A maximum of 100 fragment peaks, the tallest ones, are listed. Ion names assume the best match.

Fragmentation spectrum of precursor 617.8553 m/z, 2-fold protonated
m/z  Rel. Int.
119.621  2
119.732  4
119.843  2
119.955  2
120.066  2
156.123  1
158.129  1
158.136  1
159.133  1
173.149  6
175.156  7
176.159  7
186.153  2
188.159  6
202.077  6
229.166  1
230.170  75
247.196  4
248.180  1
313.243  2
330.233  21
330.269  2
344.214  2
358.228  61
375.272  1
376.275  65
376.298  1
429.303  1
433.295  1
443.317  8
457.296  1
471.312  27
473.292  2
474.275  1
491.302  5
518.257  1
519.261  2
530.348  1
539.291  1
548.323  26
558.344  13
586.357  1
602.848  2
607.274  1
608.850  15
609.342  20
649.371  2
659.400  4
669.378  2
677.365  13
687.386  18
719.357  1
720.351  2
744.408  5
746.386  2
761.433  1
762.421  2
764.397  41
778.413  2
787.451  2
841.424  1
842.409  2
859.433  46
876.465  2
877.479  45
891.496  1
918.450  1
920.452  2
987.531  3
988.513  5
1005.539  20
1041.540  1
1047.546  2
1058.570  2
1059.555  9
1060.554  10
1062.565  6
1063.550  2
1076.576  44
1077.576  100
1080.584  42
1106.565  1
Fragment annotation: intact tag at 230.170, y1 at 376.275, b1 at 358.228, b6 at 859.433, y6 at 877.479, y5 at 764.397, b2 at 471.312, y3 at 548.323, a1 at 330.233, parent-NH3++ at 609.342, b4 at 687.386, parent-H2O++ at 608.850, y4 at 677.365, b3 at 558.344, a2 at 443.317, b5 at 744.408, y2 at 491.302, b4-H2O at 669.378, y5-H2O at 746.386, b6-NH3 at 842.409, y2-H2O at 473.292, a3 at 530.348, b6-H2O at 841.424, y2-NH3 at 474.275
Hits:
* (tmt)-QLSEGDK(tmt) (99%)
Modifications: a TMT 6/10/11-plex tag on the N-terminus and a TMT 6/10/11-plex tag on K7
Bonds covered: 6 of 6
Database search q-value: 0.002
Precursor neutral mass: 1233.696 Da
Order not shown by the fragments: none

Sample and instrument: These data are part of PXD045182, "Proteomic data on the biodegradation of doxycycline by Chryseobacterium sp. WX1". Biological source: Chryseobacterium sp. P567. Protein digestion was performed with trypsin. The instrument in this experiment was Orbitrap Exploris 480; ions were fragmented by HCD.